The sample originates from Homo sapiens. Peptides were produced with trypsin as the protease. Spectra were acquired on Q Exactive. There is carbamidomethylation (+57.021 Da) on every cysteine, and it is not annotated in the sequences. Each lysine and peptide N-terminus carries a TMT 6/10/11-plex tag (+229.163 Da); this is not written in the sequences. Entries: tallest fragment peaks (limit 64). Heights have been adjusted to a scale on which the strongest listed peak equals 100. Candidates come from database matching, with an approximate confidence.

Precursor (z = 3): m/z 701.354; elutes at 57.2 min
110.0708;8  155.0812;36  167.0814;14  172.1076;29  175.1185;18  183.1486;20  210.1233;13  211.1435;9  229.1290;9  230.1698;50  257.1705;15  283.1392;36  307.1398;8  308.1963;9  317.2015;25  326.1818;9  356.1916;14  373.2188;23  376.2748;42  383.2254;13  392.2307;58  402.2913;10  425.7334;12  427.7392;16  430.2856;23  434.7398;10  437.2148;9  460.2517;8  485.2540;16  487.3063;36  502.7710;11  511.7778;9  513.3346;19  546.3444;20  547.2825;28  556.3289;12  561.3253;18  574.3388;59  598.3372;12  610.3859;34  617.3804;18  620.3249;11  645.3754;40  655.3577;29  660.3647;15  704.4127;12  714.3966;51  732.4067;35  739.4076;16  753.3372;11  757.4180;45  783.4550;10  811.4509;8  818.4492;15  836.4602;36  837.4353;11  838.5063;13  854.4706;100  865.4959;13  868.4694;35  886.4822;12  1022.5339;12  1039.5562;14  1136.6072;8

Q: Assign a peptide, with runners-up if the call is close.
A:
1) SLGSAS[Phospho]PGPGQPPLSSPTR (99%)

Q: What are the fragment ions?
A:
175.1185 → y1
373.2188 → y3
460.2517 → y4
547.2825 → y5
660.3647 → y6
757.4180 → y7
854.4706 → y8
427.7392 → y8++
1039.5562 → y10
1136.6072 → y11
317.2015 → b1
430.2856 → b2
487.3063 → b3
574.3388 → b4
645.3754 → b5
356.1916 → y3-NH3
739.4076 → y7-H2O
836.4602 → y8-H2O
556.3289 → b4-H2O
714.3966 → b6-H3PO4
811.4509 → b7-H3PO4
868.4694 → b8-H3PO4
402.2913 → a2
546.3444 → a4
617.3804 → a5
155.0812 → PG internal
183.1486 → PL-CO internal
211.1435 → PL internal
283.1392 → PGQ internal
308.1963 → PPL internal
437.2148 → PGPGQ internal
230.1698 → intact tag

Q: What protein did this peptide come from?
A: Palmitoyltransferase ZDHHC5 (ZDHHC5, Q9C0B5), residues 679 to 697.

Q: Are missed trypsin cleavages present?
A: None were missed.

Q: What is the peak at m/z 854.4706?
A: That's y8 at m/z 854.4706, in other words the last 8 residues (PPLSSPTR), charge 1+.

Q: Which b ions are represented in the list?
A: b1, b2, b3, b4 and b5.